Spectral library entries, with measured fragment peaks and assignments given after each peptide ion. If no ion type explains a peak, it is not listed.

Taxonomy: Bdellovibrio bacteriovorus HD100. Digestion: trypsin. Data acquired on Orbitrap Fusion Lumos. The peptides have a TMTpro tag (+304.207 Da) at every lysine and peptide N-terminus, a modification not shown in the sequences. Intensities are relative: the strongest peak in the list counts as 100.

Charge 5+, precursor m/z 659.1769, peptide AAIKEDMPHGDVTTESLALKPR
```
207.123(6) = internal PH-CO
235.118(8) = internal PH
245.076(2) = internal ED
255.145(3) = y2-NH3
272.171(8) = y2
292.141(1) = internal PHG
305.214(5) = cleaved tag
310.113(2) = internal HGD
366.158(1) = internal MPH
376.251(5) = b1
407.167(4) = internal PHGD
409.182(2) = internal HGDV
447.288(15) = b2
496.840(15) = b4++
534.636(9) = b9+++
544.858(9) = y7++
560.371(6) = b3
561.361(9) = b5++
591.985(32) = b11+++
610.012(18) = y14+++
618.874(100) = b6++
684.394(70) = b7++
710.427(21) = y10++
817.473(10) = y12++
845.984(54) = y13++
878.475(10) = b11-H2O++
888.591(6) = y5
914.514(17) = y14++
963.041(11) = y15++
1001.674(3) = y6
1088.714(5) = y7
1150.590(2) = y18++
1217.759(3) = y8
1318.798(3) = y9
1419.852(3) = y10
1518.901(1) = y11
1690.958(2) = y13
```
Estimated probability: 99%

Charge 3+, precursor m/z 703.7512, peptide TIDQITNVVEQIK
```
216.097(10) = internal TN
229.118(4) = internal ID
240.097(4) = internal EQ-H2O
244.092(11) = internal DQ
258.108(5) = internal EQ
305.213(6) = cleaved tag
315.165(7) = internal TNV
357.176(8) = internal IDQ
406.261(10) = b1
451.319(99) = y1
519.345(18) = b2
564.403(45) = y2
634.371(30) = b3
675.434(8) = y3-NH3
692.460(23) = y3
734.434(5) = a4
744.420(2) = b4-H2O
762.429(100) = b4
803.493(8) = y4-H2O
804.482(3) = y4-NH3
821.502(37) = y4
847.519(4) = a5
875.512(35) = b5
903.550(3) = y5-NH3
920.571(24) = y5
958.554(11) = b6-H2O
976.560(14) = b6
1019.642(2) = y6
1062.609(2) = a7
1072.594(2) = b7-H2O
1090.603(19) = b7
1133.682(4) = y7
1161.679(3) = a8
1189.672(11) = b8
1288.743(3) = b9
1417.792(2) = b10
```
Estimated probability: 99%

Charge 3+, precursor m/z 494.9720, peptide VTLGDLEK
```
215.139(5) = internal TL
226.164(4) = y1++
281.679(11) = y2-H2O++
286.140(6) = internal LGD
305.214(14) = cleaved tag
338.221(3) = y3-H2O++
376.287(8) = a1
387.184(2) = internal TLGD
404.282(29) = b1
451.319(100) = y1
487.319(24) = b2-H2O
505.329(53) = b2
562.351(16) = y2-H2O
580.361(67) = y2
600.404(3) = b3-H2O
618.415(15) = b3
675.437(12) = b4
693.446(7) = y3
772.451(3) = b5-H2O
790.461(93) = b5
808.467(2) = y4
847.490(2) = y5-H2O
865.498(3) = y5
903.548(5) = b6
```
Estimated probability: 99%

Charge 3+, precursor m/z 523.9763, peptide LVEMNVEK
```
246.092(8) = internal MN
281.679(8) = y2-H2O++
305.214(14) = cleaved tag
390.302(16) = a1
418.298(46) = b1
451.319(100) = y1
517.367(59) = b2
562.354(18) = y2-H2O
580.360(69) = y2
618.413(8) = a3
628.395(5) = b3-H2O
646.408(93) = b3
679.433(14) = y3
777.445(24) = b4
891.491(33) = b5
```
Estimated probability: 99%

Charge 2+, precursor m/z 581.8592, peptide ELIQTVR
```
175.119(88) = y1
257.160(18) = y2-NH3
274.187(22) = y2
305.215(11) = cleaved tag
355.234(10) = internal LIQ
358.209(20) = y3-NH3
375.234(17) = y3
406.262(11) = a1
434.256(48) = b1
486.266(16) = y4-NH3
503.295(17) = y4
519.342(11) = a2
547.340(98) = b2
572.854(18) = prec-H2O++
573.346(8) = prec-NH3++
616.377(19) = y5
632.429(8) = a3
660.424(100) = b3
729.460(72) = y6
788.481(52) = b4
871.517(26) = b5-H2O
889.528(37) = b5
```
Estimated probability: 99%